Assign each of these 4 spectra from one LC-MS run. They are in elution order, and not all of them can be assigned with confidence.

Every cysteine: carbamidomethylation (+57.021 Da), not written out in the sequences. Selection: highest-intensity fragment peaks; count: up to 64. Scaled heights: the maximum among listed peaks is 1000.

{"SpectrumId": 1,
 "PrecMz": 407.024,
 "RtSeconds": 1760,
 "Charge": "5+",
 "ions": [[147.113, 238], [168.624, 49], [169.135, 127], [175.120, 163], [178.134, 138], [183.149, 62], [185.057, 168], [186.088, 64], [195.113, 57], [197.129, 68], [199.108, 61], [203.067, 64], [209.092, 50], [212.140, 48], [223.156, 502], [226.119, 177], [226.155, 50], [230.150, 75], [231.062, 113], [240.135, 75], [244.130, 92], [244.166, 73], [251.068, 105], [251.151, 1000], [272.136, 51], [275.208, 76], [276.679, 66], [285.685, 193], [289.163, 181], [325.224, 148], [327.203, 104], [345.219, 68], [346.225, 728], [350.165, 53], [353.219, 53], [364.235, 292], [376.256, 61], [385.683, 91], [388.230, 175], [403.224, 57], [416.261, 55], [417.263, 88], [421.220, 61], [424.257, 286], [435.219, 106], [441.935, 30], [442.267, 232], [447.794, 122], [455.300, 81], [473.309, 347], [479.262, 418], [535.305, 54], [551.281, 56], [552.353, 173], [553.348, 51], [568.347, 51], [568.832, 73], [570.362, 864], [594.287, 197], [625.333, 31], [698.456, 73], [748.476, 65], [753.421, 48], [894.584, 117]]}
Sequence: HLLDDN[+0.9840]GQDKPVKPPTKK
Confidence in the match: 85%
Competing matches: HLLDDNGQ[+0.9840]DKPVKPPTKK - 10%
Mods: deamidation on N6
Share of listed intensity explained: 72%
Protein: Calpastatin (CAST, P20810)
Organism: Homo sapiens
Ions assigned (best match):
  147.113 y1 +K
  275.208 y2 +K
  376.256 y3 +T
  473.309 y4 +P
  570.362 y5 +P
  285.685 y5^2+
  698.456 y6 +K
  894.584 y8 +PV
  447.794 y8^2+
  251.151 b2 +HL
  364.235 b3 +L
  479.262 b4 +D
  240.135 b4^2+
  594.287 b5 +D
  455.300 y4-H2O
  552.353 y5-H2O
  276.679 y5-H2O^2+
  346.225 b3-H2O
  223.156 a2
  169.135 internal PV-CO
  186.088 internal GQ
  195.113 internal PP
  197.129 internal PV
  199.108 internal PT
  203.067 internal DD-CO
  212.140 internal TK-H2O
  226.155 internal KP
  230.150 internal TK
  231.062 internal DD
  244.130 internal DK
  325.224 internal KPV
  327.203 internal PTK
  424.257 internal KPPT

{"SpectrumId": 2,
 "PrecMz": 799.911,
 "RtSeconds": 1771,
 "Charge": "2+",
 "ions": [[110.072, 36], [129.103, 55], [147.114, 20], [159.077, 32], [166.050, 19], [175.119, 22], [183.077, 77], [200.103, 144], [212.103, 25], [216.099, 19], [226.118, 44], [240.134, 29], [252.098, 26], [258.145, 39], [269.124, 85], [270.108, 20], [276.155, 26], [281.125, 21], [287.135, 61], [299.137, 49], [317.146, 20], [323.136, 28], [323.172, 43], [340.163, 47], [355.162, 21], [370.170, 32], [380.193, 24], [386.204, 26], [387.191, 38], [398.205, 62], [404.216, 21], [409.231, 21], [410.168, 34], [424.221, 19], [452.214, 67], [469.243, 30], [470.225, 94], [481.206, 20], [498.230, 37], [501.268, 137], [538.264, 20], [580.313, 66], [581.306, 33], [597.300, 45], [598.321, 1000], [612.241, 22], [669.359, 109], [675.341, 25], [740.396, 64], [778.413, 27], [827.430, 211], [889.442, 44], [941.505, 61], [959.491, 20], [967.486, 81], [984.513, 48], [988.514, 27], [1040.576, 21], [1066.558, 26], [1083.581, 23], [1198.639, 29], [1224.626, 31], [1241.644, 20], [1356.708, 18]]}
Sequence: AQSAGTVR[+0.9840]SAAPPQEK
Confidence in the match: 99%
Mods: citrullination on R8
Share of listed intensity explained: 76%
Protein: Calpastatin (CAST, P20810)
Organism: Homo sapiens
Ions assigned:
  147.114 y1 +K
  276.155 y2 +E
  404.216 y3 +Q
  501.268 y4 +P
  598.321 y5 +P
  669.359 y6 +A
  740.396 y7 +A
  827.430 y8 +S
  984.513 y9 +R[+0.9840]
  1083.581 y10 +V
  1241.644 y12 +GT
  200.103 b2 +AQ
  287.135 b3 +S
  129.103 y1-H2O
  258.145 y2-H2O
  386.204 y3-H2O
  387.191 y3-NH3
  580.313 y5-H2O
  967.486 y9-NH3
  1066.558 y10-NH3
  1224.626 y12-NH3
  183.077 b2-NH3
  269.124 b3-H2O
  270.108 b3-NH3
  340.163 b4-H2O
  498.230 b6-H2O
  597.300 b7-H2O
  159.077 internal SA
  216.099 internal QS
  226.118 internal PQ
  240.134 internal AAP
  317.146 internal SAGT
  323.172 internal PPQ
  355.162 internal PQE
  452.214 internal PPQE

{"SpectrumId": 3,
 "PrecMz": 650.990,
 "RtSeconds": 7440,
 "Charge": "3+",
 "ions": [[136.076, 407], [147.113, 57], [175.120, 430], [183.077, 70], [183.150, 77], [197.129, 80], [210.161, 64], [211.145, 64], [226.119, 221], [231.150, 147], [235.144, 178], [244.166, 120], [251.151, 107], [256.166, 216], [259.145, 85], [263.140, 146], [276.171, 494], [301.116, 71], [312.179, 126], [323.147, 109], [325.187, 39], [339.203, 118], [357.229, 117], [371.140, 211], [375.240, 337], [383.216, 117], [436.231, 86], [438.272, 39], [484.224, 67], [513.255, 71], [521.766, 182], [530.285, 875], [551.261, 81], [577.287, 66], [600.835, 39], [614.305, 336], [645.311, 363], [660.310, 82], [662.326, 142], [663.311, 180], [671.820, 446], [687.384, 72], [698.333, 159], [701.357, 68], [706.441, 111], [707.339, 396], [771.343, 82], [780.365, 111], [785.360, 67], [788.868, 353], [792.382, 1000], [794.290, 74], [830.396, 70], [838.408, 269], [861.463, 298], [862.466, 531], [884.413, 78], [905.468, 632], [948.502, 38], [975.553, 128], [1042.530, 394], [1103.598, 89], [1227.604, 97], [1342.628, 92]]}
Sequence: FKVYAN[+0.9840]GQHLFDFAHR
Confidence in the match: 99%
Mods: deamidation on N6
Share of listed intensity explained: 70%
Protein: Galectin-4 (LGALS4, P56470)
Organism: Homo sapiens
Ions assigned:
  175.120 y1 +R
  312.179 y2 +H
  383.216 y3 +A
  530.285 y4 +F
  645.311 y5 +D
  792.382 y6 +F
  905.468 y7 +L
  1042.530 y8 +H
  521.766 y8^2+
  1227.604 y10 +GQ
  614.305 y10^2+
  1342.628 y11 +N[+0.9840]
  671.820 y11^2+
  707.339 y12^2+ +A
  788.868 y13^2+ +Y
  838.408 y14^2+ +V
  276.171 b2 +FK
  375.240 b3 +V
  513.255 y4-NH3
  577.287 y9-NH3^2+
  663.311 y11-NH3^2+
  698.333 y12-H2O^2+
  259.145 b2-NH3
  357.229 b3-H2O
  235.144 internal VY-CO
  251.151 internal HL
  263.140 internal VY
  301.116 internal N[+0.9840]GQ
  323.147 internal GQH
  436.231 internal GQHL
  136.076 imm(Y)

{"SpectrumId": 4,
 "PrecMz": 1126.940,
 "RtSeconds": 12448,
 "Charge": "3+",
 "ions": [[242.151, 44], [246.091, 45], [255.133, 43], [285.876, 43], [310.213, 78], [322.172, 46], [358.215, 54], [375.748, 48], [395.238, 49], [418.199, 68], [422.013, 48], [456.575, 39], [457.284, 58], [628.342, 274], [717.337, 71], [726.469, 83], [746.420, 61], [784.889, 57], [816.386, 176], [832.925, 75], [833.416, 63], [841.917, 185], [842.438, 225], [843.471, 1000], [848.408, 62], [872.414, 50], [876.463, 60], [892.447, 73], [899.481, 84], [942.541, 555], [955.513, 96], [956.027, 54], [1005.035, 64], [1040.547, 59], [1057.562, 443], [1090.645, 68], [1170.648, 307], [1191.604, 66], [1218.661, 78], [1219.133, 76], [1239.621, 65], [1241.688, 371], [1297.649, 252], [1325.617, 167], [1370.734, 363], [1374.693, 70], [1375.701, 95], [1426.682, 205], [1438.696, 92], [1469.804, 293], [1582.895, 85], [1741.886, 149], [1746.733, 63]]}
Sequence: VPLFIRPEDDDEKQLLVEAIDVPAGTATLGR with an M+1 precursor
Confidence in the match: 60%
Competing matches: VPLFIRPEDDDEKQ[+0.9840]LLVEAIDVPAGTATLGR - 30%
Protein: Integrin beta-4 (ITGB4, P16144)
Organism: Homo sapiens
Ions assigned (best match):
  746.420 y8
  843.471 y9 +P
  942.541 y10 +V
  1057.562 y11 +D
  1170.648 y12 +I
  1241.688 y13 +A
  1370.734 y14 +E
  1469.804 y15 +V
  1582.895 y16 +L
  310.213 b3 +VPL
  457.284 b4 +F
  726.469 b6 +IR
  1297.649 b11
  1426.682 b12 +E
  841.917 b14^2+ +KQ
  1040.547 y11-NH3
  832.925 b14-H2O^2+
  833.416 b14-NH3^2+
  242.151 internal QL
  358.215 internal PLF

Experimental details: organism=Homo sapiens. Sample conditions: material: colon mucosa biopsy (sigmoid); clinical group: healthy control; method: nanoLC C18, Q Exactive Plus, positive DDA, label-free. Proteolysis was carried out with trypsin. MS/MS fragmentation: HCD.